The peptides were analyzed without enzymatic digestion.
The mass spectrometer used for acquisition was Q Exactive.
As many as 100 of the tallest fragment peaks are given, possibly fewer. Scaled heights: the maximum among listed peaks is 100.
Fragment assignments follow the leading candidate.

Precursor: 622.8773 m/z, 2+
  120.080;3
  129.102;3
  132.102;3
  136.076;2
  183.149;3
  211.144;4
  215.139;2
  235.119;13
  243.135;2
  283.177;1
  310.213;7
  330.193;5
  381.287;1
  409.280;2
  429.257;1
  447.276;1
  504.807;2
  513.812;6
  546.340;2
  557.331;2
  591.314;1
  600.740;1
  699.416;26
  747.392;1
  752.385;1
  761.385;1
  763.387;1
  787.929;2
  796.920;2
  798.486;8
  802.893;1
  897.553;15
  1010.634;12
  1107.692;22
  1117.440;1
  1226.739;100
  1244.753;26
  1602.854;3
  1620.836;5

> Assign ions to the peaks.
1244.753 (p), 699.416 (y7), 1107.692 (y11), 897.553 (y9), 235.119 (b2), 1010.634 (y10), 798.486 (y8), 310.213 (int(PIV)), 513.812 (b10(2+)), 330.193 (b3-H2O), 211.144 (int(PI)), 132.102 (y1), 183.149 (int(PI-CO)), 409.280 (int(PIVV)), 557.331 (b11(2+)), 546.340 (b5), 504.807 (b10-H2O(2+)), 447.276 (b4), 429.257 (b4-H2O)

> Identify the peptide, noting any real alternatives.
HPIVVPGLGRSL (prob. 0.99)

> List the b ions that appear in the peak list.
b2, b4, b5, b10 and b11.